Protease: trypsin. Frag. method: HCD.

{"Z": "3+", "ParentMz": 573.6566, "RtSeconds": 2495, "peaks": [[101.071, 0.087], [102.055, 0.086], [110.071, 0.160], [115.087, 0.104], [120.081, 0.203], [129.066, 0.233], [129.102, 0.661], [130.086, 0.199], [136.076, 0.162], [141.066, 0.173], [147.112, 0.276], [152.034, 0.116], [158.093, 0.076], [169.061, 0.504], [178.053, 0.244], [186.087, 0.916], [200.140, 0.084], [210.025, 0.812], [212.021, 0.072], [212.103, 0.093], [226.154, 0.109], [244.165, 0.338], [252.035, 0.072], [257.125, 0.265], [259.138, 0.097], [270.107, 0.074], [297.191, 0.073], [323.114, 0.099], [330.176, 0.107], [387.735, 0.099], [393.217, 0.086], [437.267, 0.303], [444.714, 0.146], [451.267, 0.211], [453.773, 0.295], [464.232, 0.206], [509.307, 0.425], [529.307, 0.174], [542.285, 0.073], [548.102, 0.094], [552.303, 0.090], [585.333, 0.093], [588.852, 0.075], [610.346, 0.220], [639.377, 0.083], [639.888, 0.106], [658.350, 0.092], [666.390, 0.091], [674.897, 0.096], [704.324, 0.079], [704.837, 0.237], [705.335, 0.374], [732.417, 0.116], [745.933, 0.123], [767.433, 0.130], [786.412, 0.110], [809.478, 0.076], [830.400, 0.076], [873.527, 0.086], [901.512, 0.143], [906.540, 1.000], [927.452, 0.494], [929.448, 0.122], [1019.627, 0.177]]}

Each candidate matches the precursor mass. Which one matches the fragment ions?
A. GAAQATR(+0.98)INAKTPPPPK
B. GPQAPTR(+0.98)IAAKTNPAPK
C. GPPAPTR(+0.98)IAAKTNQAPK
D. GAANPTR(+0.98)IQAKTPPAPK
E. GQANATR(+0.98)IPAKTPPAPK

E

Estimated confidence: good
Ions assigned: 101.071 is immonium Q | 129.102 is y1-H2O | 130.086 is y1-NH3 | 147.112 is y1 | 158.093 is a2 | 169.061 is b2-NH3 | 186.087 is b2 | 200.140 is internal-AK | 226.154 is y2-H2O | 244.165 is y2 | 257.125 is b3 | 259.138 is internal-TR(+0.98) | 297.191 is y3-H2O | 330.176 is internal-ATR(+0.98) | 453.773 is y9^2 | 509.307 is y5 | 588.852 is y11^2 | 610.346 is y6 | 639.377 is y12^2 | 666.390 is y13-NH3^2 | 674.897 is y13^2 | 767.433 is y15^2 | 809.478 is y8 | 906.540 is y9 | 1019.627 is y10